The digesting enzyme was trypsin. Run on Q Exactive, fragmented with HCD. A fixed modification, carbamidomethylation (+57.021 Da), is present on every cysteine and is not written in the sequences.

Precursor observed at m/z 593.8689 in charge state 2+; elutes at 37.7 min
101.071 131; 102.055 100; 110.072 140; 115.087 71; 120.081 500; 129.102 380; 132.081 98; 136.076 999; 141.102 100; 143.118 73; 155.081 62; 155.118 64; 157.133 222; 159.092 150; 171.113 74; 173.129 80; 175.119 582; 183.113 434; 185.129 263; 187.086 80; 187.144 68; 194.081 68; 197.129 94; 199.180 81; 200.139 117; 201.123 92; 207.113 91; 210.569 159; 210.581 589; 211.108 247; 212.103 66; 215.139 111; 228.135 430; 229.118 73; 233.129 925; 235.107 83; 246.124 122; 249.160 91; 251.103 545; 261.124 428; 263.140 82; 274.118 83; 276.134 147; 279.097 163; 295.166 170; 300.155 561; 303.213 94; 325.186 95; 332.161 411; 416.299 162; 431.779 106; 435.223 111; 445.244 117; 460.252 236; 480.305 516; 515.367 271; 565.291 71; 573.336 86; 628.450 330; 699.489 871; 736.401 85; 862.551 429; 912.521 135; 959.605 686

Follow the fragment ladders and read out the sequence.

Precursor m/z = 593.8689, charge = 2+, neutral mass = 1185.723 Da.

With water plus a proton (19.018) as the starting point, the y ladder from the C-terminus reads:
y1 175.119: +156.101 = R
y2 303.213: +128.094 = K
y3 416.299: +113.086 = L/I
y4 515.367: +99.068 = V
y5 628.450: +113.083 = L/I
y6 699.489: +71.039 = A
y7 862.551: +163.062 = Y
y8 959.605: +97.054 = P
Last y ion to whole peptide (MH+): 227.13 = a mass that would fit A + R, or L/I + N, or Q + V

b series, reading in from the N-terminus, initial value a proton (1.007):
b2 228.135: +227.128 = a mass that would fit A + R, or L/I + N, or Q + V
b3 325.186: +97.051 = P

Partial sequence: {227.128}PYALVLKR. Leu and Ile weigh the same, so both are written L.

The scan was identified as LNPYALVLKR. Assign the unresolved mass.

227.128 = LN (calculated 227.127)
The whole peptide comes to 1185.723 Da, against 1185.723 measured.

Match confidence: 99%
Annotated peaks:
136.08	Y immonium
175.12	y_1
200.14	a_2
211.11	b_2-NH3
228.14	b_2
303.21	y_2
325.19	b_3
332.16	PYA internal
416.30	y_3
431.78	y_7++
445.24	PYAL internal
480.31	y_8++
515.37	y_4
628.45	y_5
699.49	y_6
862.55	y_7
959.61	y_8